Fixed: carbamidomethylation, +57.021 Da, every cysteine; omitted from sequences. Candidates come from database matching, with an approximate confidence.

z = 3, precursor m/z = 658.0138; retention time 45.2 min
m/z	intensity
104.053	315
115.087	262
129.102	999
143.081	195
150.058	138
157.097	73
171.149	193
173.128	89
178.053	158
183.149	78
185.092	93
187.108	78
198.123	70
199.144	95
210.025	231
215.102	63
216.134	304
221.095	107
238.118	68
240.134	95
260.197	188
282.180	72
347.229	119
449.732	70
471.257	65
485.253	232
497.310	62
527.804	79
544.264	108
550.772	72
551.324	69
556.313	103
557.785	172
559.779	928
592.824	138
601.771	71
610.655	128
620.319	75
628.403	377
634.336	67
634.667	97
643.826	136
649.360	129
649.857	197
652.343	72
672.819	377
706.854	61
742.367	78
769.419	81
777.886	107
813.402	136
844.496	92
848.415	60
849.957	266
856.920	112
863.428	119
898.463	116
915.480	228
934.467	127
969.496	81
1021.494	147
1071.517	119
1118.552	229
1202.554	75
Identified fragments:
672.819 → b13²⁺
628.403 → y6
104.053 → immonium M
849.957 → y16²⁺
115.087 → a2
915.480 → y17²⁺
143.081 → b2
260.197 → y2
813.402 → b16²⁺
610.655 → y17³⁺
347.229 → y3
856.920 → b17²⁺
544.264 → b10²⁺
777.886 → b15²⁺
634.667 → y18³⁺ isotope
282.180 → int(PLA)
652.343 → precursor-NH3³⁺
634.336 → y18³⁺
497.310 → int(PLASK)
848.415 → b17-NH3²⁺
Leading candidate: AAMGNTQRKEAADPLASKL
ID confidence: fairly confident
Modifications: none
Calculated monoisotopic mass: 1971.0208 Da
Matched intensity: 33%
Protein match: Coatomer subunit beta (COPB1, P53618)
Species: Homo sapiens

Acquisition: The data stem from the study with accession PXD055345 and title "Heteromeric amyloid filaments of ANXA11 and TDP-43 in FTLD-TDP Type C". The biological source of the sample is Homo sapiens. Experimental condition: material: prefrontal cortex, sarkosyl-insoluble filament extract; clinical group: FTLD-TDP type C; extract: sarkosyl-insoluble, chymotrypsin digest; fraction: 2. Peptides were generated by digestion with chymotrypsin. The mass spectrometer used was Q Exactive Plus, with HCD as the fragmentation method.